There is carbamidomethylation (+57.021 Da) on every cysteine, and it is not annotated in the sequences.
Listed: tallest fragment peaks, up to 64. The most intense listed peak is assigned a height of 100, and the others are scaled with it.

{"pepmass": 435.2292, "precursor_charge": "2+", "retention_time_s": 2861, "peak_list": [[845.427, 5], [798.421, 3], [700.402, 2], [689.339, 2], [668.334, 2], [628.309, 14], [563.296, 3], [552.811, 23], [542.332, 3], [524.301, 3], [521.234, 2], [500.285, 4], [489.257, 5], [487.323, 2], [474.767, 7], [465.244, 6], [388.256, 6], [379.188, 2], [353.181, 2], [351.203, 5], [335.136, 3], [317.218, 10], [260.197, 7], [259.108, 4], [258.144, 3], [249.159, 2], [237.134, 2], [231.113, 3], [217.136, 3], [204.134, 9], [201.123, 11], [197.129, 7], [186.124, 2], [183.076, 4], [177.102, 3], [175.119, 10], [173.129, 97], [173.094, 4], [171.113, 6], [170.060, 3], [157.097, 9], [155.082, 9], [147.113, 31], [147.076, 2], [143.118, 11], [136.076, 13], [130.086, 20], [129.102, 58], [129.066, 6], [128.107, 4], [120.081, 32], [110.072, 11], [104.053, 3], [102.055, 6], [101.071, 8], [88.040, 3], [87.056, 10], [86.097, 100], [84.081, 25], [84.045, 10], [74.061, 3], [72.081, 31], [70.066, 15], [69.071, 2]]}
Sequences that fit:
#1 AGIYNGFK, probability 95%
Elemental formula: C41H60N10O11; Monoisotopic mass: 868.4443 Da; Explained intensity: 47%; Cleavages seen: 6 of 7; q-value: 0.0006; Organism: Segatella baroniae; Residues the ladder does not order: G6-F7
Marked peaks: 147.11: y1 | 351.20: y3 | 465.24: y4 | 628.31: y5 | 798.42: y7 | 129.07: b2 | 129.10: y1-H2O | 130.09: y1-NH3 | 101.07: a2 | 335.14: internal YNG | 84.08: immonium K-NH3 | 86.10: immonium L/I | 87.06: immonium N | 120.08: immonium F | 136.08: immonium Y

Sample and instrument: This one is from Segatella baroniae B14. Enzyme: trypsin. Measured on Q Exactive HF (HCD).